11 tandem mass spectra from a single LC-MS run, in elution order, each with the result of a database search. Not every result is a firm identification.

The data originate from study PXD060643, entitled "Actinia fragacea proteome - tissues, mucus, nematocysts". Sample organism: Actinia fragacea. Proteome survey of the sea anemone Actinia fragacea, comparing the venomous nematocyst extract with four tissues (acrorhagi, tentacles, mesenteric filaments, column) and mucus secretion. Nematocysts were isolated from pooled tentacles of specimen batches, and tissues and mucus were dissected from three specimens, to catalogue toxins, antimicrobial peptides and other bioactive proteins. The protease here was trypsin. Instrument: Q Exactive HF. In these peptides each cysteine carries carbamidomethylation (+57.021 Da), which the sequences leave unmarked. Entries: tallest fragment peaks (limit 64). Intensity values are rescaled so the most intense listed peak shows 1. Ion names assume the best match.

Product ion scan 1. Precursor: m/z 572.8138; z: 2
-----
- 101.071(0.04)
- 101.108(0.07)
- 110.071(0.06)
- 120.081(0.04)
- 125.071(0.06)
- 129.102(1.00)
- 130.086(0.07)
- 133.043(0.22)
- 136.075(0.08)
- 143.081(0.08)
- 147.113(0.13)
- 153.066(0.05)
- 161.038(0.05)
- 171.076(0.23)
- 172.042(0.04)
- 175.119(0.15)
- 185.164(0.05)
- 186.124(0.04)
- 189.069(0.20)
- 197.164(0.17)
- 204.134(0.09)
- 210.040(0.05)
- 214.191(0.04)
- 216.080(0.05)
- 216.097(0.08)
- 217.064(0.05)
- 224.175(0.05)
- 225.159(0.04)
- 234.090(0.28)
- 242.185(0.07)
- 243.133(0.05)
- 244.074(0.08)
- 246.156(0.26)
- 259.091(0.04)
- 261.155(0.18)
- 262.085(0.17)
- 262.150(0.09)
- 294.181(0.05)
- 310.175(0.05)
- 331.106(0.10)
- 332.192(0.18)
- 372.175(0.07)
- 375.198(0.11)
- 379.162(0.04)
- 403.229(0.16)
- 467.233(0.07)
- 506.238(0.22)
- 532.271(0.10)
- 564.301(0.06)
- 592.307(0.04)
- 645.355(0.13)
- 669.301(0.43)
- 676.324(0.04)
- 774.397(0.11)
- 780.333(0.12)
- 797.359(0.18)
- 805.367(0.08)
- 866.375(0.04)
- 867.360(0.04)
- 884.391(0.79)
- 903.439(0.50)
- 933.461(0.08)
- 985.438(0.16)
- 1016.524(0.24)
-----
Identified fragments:
101.108: a_1
129.102: y_1-H2O
130.086: y_1-NH3
147.113: y_1
186.124: y_2-H2O
204.134: y_2
214.191: a_2
224.175: b_2-H2O
225.159: b_2-NH3
242.185: b_2
261.155: y_3
332.192: y_4
372.175: internal IEE
403.229: y_5
532.271: y_6
564.301: precursor-NH3^2+
645.355: y_7
774.397: y_8
903.439: y_9
1016.524: y_10
Interpretation: KIEELEAAGGK
Match confidence: confident
Molecular formula: C49H85N13O18 | Explained intensity: 38% | Bond coverage: 10 of 10 | Residues whose order the peaks leave open: none

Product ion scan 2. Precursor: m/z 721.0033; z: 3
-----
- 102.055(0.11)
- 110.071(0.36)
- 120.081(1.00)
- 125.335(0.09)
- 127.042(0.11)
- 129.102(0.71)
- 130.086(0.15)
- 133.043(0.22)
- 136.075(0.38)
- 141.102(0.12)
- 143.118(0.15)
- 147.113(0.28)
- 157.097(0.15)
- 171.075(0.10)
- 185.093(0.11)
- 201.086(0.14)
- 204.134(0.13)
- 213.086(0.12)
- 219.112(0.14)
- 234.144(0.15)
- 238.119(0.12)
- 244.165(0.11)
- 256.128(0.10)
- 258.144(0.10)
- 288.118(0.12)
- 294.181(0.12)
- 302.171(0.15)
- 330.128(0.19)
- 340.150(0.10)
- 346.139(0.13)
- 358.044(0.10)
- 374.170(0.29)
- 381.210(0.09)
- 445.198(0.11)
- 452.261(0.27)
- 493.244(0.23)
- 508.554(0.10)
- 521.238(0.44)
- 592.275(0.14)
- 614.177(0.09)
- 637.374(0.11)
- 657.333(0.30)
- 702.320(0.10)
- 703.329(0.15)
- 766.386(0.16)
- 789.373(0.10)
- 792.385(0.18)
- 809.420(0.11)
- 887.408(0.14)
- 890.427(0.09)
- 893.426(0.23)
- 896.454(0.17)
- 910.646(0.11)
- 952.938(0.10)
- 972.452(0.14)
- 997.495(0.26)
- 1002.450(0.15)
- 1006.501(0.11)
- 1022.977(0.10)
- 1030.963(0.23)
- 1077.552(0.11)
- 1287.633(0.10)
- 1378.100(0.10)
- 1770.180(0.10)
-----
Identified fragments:
102.055: E immonium
110.071: H immonium
120.081: F immonium
129.102: a_2
130.086: y_1-NH3
147.113: y_1
157.097: b_2
258.144: b_3
288.118: internal GTE
452.261: y_4
637.374: y_6
792.385: y_8-NH3
809.420: y_8
887.408: y_16^2+
896.454: y_9
997.495: y_10
1002.450: y_18^2+
1030.963: y_19^2+
Interpretation: VGTESFEHEFTSGDGKPAHK isolated at M+1
Match confidence: confident
Molecular formula: C94H138N26O33 | Explained intensity: 41% | Bond coverage: 10 of 19 | Residues whose order the peaks leave open: S5-F10, G13-D14, G15-K16, P17-H19

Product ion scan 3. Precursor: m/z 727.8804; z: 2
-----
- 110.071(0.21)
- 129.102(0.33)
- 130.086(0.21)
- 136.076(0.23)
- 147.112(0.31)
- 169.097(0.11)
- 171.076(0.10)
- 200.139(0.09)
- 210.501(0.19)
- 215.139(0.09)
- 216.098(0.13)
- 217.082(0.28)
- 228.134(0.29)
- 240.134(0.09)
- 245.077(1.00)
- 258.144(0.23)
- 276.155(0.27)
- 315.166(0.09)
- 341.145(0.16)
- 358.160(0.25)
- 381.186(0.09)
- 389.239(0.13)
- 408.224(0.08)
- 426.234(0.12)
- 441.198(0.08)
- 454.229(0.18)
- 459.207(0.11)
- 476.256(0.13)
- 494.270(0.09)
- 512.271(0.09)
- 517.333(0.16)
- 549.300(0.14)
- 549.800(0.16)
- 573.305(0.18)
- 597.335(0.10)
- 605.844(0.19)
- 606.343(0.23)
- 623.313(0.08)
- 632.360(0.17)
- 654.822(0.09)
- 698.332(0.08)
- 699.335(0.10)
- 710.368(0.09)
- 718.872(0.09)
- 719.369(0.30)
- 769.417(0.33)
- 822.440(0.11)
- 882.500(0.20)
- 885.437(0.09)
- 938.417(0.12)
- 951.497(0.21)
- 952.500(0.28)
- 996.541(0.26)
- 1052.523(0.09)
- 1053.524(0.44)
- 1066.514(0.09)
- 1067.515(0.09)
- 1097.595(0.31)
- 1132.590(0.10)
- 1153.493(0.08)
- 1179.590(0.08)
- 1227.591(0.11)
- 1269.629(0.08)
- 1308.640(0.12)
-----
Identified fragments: nothing assigned
Interpretation: no reliable match

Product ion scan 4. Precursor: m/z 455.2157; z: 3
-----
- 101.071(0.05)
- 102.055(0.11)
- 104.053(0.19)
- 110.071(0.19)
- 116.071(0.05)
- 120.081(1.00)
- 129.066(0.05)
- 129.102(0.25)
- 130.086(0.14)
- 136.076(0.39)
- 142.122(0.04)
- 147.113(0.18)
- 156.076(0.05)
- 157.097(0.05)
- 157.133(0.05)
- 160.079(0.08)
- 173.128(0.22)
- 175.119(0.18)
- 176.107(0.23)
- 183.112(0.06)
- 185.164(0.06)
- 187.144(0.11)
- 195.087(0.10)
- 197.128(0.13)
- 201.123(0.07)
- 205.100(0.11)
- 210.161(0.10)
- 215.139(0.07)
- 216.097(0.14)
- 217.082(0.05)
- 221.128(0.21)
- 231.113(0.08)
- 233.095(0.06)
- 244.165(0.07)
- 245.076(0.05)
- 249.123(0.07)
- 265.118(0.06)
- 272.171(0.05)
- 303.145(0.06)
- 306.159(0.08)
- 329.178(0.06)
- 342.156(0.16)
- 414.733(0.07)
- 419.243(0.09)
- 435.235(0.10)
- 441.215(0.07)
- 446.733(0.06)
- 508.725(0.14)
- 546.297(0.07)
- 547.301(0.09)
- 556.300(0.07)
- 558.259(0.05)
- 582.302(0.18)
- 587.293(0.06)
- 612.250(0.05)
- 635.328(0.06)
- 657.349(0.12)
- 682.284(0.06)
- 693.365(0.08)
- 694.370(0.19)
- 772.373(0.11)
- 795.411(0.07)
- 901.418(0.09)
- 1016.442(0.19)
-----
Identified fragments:
102.055: E immonium
104.053: M immonium
110.071: H immonium
120.081: F immonium
175.119: y_1
221.128: a_2
231.113: b_2-H2O
249.123: b_2
306.159: y_2
329.178: y_5^2+
419.243: y_3
508.725: y_8^2+
556.300: y_4
558.259: y_9^2+
657.349: y_5
772.373: y_6
901.418: y_7
1016.442: y_8
Interpretation: FTVDEDTHIMR
Match confidence: confident
Molecular formula: C58H90N16O20S | Explained intensity: 40% | Bond coverage: 9 of 10 | Residues whose order the peaks leave open: F1-T2

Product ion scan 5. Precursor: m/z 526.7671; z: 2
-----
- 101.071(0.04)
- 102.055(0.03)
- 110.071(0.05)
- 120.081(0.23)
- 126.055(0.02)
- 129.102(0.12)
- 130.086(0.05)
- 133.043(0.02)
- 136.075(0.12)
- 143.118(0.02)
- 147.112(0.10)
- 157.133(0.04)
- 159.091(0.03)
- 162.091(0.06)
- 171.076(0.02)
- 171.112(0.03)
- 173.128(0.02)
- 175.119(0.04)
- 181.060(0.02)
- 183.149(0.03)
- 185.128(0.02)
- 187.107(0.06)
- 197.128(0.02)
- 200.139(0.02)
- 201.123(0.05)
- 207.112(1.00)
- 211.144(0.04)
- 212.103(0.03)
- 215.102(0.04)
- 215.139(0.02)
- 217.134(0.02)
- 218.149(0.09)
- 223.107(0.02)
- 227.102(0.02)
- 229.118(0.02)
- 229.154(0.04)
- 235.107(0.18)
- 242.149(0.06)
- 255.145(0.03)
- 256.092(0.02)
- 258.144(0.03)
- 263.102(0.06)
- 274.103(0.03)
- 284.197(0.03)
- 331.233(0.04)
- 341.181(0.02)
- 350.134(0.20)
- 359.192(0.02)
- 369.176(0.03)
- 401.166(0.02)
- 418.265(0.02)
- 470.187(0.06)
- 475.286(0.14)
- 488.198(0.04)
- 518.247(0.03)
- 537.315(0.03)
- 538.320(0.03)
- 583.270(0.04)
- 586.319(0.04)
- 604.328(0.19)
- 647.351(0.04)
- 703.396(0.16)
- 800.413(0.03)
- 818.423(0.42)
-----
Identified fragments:
102.055: E immonium
120.081: F immonium
129.102: y_1-H2O
130.086: y_1-NH3
147.112: y_1
157.133: internal IA-CO
185.128: internal IA
187.107: internal DV-CO
200.139: y_2-H2O
201.123: y_2-NH3
207.112: a_2
215.102: internal DV
218.149: y_2
229.118: internal VE
235.107: b_2
256.092: internal EGS-H2O
258.144: internal GSI
263.102: internal FD
274.103: internal EGS
331.233: y_3
350.134: b_3
401.166: internal DVEG
418.265: y_4
475.286: y_5
518.247: precursor-NH3^2+
586.319: y_6-H2O
604.328: y_6
703.396: y_7
800.413: y_8-H2O
818.423: y_8
Interpretation: SFDVEGSIAK
Match confidence: confident
Molecular formula: C46H73N11O17 | Explained intensity: 75% | Bond coverage: 8 of 9 | Residues whose order the peaks leave open: S1-F2

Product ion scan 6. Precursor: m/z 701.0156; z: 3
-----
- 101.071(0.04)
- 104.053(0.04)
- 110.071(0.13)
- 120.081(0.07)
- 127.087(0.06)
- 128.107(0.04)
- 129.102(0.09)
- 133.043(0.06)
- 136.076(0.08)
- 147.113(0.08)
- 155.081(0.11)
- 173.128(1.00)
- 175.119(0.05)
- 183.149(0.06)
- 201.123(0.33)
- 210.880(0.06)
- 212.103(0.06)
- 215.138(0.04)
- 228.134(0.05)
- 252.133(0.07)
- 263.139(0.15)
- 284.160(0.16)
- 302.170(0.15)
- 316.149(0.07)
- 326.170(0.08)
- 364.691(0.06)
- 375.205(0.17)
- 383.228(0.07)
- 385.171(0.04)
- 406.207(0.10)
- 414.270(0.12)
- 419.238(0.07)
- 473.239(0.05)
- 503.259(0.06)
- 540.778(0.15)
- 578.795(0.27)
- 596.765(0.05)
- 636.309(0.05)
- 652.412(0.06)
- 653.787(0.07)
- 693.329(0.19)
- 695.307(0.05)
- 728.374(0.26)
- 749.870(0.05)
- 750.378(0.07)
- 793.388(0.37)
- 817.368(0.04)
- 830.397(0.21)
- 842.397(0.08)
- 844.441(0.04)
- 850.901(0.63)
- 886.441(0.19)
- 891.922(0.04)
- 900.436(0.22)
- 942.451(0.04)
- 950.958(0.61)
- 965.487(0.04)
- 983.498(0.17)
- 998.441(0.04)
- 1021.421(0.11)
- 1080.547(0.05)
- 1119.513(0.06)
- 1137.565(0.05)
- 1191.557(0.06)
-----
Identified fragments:
120.081: F immonium
127.087: internal PG-CO
155.081: internal PG
173.128: a_2
175.119: y_1
201.123: b_2
215.138: internal IT
228.134: internal IN
252.133: internal PPG
284.160: b_3-H2O
302.170: b_3
316.149: internal TVD
383.228: b_4-H2O
419.238: y_3
578.795: y_10^2+
636.309: y_11^2+
693.329: y_12^2+
749.870: y_13^2+
750.378: y_13^2+ isotope
793.388: y_14^2+
850.901: y_15^2+
886.441: y_8
891.922: y_16-NH3^2+
900.436: y_16^2+
942.451: y_17-NH3^2+
950.958: y_17^2+
Interpretation: SITVDSINDNRPPGSEFPR
Match confidence: confident
Molecular formula: C89H141N27O32 | Explained intensity: 61% | Bond coverage: 11 of 18 | Residues whose order the peaks leave open: S1-I2, N10-R11, P12-E16, F17-P18

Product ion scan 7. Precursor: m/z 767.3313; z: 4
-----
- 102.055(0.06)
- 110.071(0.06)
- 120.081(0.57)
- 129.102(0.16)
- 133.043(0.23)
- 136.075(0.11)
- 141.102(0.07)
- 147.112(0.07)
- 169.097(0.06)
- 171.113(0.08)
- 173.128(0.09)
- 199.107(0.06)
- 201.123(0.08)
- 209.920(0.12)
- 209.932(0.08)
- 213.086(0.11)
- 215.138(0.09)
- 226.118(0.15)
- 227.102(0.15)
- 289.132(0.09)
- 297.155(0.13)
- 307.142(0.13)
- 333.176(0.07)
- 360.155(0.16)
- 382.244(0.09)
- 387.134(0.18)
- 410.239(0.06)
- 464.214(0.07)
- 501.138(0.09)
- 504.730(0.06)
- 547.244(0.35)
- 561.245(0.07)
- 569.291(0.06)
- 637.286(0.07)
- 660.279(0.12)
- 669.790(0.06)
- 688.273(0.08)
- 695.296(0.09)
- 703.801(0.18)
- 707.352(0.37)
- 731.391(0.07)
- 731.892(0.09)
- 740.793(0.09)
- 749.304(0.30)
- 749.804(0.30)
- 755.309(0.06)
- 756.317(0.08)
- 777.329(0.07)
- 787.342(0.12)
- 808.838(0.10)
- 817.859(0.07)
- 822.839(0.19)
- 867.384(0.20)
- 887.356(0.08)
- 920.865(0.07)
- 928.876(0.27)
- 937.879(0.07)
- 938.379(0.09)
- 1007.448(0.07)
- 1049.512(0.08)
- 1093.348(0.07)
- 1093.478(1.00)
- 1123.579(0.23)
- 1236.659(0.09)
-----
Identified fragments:
102.055: E immonium
110.071: H immonium
120.081: F immonium
129.102: y_1-H2O
133.043: a_1
147.112: y_1
173.128: internal TV-CO
199.107: internal PE-CO
201.123: internal TV
227.102: internal PE
289.132: b_2
307.142: y_2
387.134: internal PEC
547.244: y_9^2+
561.245: internal PGFVC
637.286: b_5
660.279: b_12-H2O^2+
688.273: internal PECPGF
695.296: y_24^4+
707.352: y_6
740.793: b_13-NH3^2+
749.304: b_13^2+
749.804: b_13^2+ isotope
822.839: b_14^2+
867.384: y_7
887.356: b_15^2+
928.876: b_16-H2O^2+
937.879: b_16^2+
938.379: b_16^2+ isotope
1007.448: b_8
1093.478: y_9
Interpretation: CKPHNPCLN[Deamidated]GGTCFETVPECPGFVCK
Match confidence: likely

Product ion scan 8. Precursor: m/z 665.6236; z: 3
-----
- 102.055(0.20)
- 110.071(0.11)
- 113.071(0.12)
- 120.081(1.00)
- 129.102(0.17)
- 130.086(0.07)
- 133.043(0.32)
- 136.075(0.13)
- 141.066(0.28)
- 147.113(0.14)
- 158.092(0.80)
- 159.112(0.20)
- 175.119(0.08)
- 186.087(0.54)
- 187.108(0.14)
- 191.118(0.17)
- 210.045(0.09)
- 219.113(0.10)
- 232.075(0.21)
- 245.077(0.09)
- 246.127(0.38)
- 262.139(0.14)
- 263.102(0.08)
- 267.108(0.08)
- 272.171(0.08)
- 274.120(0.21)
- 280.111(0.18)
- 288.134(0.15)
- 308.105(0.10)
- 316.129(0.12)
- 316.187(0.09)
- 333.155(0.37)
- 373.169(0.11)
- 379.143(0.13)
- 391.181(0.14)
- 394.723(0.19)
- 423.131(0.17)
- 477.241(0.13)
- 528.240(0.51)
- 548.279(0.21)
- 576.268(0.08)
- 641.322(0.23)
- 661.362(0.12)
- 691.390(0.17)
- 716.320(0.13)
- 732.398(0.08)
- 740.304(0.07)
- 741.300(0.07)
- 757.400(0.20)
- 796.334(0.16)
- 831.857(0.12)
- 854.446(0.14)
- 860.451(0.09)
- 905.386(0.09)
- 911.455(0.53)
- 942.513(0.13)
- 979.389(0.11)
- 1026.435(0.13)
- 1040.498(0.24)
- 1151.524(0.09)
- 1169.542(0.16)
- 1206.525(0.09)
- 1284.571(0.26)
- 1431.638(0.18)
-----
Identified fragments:
110.071: H immonium
120.081: F immonium
129.102: y_1-H2O
130.086: y_1-NH3
133.043: a_1
147.113: y_1
246.127: a_2
274.120: b_2
423.131: internal FCD
979.389: y_8
1206.525: y_11
Interpretation: CIVN[Deamidated]SDVGGLGTFCDDHK
Match confidence: possible

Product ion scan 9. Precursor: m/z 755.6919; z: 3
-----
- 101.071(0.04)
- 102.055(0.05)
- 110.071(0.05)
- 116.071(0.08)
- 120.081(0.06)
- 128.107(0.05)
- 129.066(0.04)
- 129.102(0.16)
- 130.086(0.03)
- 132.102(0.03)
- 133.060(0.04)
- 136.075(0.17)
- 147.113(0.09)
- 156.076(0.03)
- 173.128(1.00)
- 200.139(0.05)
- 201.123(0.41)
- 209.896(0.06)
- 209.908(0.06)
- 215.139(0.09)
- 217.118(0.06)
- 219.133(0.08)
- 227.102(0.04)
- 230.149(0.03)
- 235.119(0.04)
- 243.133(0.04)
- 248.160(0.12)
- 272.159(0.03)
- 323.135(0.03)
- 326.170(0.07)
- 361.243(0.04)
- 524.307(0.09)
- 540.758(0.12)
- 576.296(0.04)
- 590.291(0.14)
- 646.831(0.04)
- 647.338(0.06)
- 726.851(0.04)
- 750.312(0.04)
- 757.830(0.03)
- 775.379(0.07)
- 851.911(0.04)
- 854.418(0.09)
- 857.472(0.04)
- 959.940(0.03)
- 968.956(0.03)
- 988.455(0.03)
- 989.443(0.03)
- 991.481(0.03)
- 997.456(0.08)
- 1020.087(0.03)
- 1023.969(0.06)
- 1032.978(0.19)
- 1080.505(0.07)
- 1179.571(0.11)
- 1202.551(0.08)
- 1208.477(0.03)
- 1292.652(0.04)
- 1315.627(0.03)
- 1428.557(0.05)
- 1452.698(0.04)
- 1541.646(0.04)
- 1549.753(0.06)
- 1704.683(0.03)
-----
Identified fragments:
101.071: internal AG-CO
110.071: H immonium
116.071: y_2-NH3^2+
129.066: internal AG
129.102: y_1-H2O
130.086: y_1-NH3
136.075: Y immonium
147.113: y_1
173.128: a_2
201.123: b_2
215.139: internal IT
230.149: y_2-H2O
235.119: internal PH
248.160: y_2
272.159: b_3
361.243: y_3
524.307: y_4
726.851: y_12^2+
775.379: y_13^2+
857.472: y_7
959.940: y_17-H2O^2+
968.956: y_17^2+
988.455: y_18-H2O^2+
997.456: y_18^2+
1023.969: y_19-H2O^2+
1032.978: y_19^2+
1080.505: y_20-H2O^2+
1202.551: y_10
1315.627: y_11
1452.698: y_12
1549.753: y_13
Interpretation: SIAGGTDNPHIDDDYGIYITK
Match confidence: confident
Molecular formula: C99H149N25O36 | Explained intensity: 66% | Bond coverage: 12 of 20 | Residues whose order the peaks leave open: S1-I2, G5-N8, Y15-I17

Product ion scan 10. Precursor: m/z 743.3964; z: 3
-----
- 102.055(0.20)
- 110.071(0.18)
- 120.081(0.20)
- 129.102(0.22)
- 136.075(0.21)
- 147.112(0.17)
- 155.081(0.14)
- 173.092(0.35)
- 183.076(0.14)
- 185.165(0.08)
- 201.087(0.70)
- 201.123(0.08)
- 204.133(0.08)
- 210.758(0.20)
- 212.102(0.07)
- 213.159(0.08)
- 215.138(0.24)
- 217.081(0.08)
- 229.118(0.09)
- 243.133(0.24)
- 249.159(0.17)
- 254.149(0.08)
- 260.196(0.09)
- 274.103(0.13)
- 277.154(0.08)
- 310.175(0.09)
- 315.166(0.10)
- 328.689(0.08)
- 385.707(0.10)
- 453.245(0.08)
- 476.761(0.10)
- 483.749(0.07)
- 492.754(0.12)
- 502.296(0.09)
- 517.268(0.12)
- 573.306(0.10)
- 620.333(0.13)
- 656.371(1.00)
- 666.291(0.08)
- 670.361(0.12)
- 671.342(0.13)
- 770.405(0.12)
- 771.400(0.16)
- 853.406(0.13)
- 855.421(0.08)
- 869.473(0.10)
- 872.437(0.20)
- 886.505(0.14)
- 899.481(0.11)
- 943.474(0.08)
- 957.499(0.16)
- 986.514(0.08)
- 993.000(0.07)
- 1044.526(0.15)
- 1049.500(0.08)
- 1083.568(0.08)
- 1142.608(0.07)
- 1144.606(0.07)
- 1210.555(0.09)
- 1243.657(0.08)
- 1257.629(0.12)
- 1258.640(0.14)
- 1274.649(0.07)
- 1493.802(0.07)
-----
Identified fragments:
102.055: a_1
110.071: H immonium
129.102: y_1-H2O
147.112: y_1
173.092: a_2
183.076: b_2-H2O
201.087: b_2
204.133: y_2
212.102: internal PGG
315.166: y_3-H2O
483.749: b_8-H2O^2+
492.754: b_8^2+
670.361: y_14-NH3^2+
671.342: internal PWHHL
770.405: internal PWHHLV
853.406: b_7-H2O
855.421: y_9-H2O
957.499: y_18^2+
1083.568: b_9
1243.657: y_13
1493.802: y_15
Interpretation: EAIPWHHLVVTATDPGGLEGK isolated at M+1
Match confidence: likely

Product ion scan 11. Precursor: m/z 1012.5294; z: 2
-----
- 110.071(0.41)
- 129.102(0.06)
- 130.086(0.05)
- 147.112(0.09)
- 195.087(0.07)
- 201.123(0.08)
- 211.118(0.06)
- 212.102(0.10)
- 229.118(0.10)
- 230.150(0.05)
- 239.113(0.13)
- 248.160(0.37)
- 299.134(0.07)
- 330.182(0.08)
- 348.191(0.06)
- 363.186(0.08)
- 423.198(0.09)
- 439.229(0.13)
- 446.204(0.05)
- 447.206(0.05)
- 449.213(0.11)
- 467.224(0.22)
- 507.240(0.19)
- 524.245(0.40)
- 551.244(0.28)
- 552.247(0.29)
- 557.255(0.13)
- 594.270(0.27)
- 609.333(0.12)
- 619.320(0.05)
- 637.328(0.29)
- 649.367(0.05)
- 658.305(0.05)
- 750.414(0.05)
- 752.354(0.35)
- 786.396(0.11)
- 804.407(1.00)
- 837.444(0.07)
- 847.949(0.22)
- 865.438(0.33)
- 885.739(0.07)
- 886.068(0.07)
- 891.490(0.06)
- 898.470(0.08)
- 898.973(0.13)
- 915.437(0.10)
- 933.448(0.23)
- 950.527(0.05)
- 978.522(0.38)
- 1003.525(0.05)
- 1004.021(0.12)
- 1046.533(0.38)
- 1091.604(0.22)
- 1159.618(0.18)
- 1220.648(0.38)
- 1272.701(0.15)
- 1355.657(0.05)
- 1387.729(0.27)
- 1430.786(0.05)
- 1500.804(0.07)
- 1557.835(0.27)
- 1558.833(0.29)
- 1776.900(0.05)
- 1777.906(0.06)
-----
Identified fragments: nothing assigned
Interpretation: not identified